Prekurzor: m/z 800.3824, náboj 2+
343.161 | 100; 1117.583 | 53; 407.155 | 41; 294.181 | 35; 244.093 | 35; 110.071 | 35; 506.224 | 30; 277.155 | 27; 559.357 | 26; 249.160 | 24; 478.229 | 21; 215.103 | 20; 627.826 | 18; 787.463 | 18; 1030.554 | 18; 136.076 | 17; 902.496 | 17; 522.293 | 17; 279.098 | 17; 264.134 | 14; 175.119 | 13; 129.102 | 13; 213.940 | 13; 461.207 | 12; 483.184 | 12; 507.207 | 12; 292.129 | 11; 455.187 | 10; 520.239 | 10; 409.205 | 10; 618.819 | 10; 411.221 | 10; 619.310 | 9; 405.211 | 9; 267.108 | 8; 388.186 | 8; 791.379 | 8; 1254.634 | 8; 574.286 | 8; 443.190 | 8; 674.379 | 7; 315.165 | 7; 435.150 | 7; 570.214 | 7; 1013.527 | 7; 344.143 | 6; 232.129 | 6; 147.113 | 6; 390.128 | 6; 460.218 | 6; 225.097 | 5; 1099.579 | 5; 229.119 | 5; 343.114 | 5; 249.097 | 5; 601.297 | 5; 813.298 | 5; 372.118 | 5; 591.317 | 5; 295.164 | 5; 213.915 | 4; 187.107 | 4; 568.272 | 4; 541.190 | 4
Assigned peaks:
175.119: y1 +R
559.357: y5
674.379: y6 +D
787.463: y7 +L
902.496: y8 +D
1030.554: y9 +Q
1117.583: y10 +S
1254.634: y11 +H
627.826: y11^2
483.184: b4
570.214: b5 +S
813.298: b7 +QD
407.155: b7^2
1013.527: y9-NH3
1099.579: y10-H2O
618.819: y11-H2O^2
619.310: y11-NH3^2
455.187: b8-NH3^2
791.379: precursor-H2O^2
344.143: int DLD
110.071: imm H
Putative peptide: DTEHSQDLDSALLR
Reliability: 0.99
Modifications: none | Molecular formula: C65H106N20O27 | Monoisotopic mass: 1598.7536 Da | Organism: Mus musculus | Measured neutral mass: 1598.750 Da | Residues the ladder does not order: D1-E3, S10-L13

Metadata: Organisms in this study: Bos taurus and Mus musculus. For digestion, trypsin was used. Acquisition: HCD on Q Exactive HF.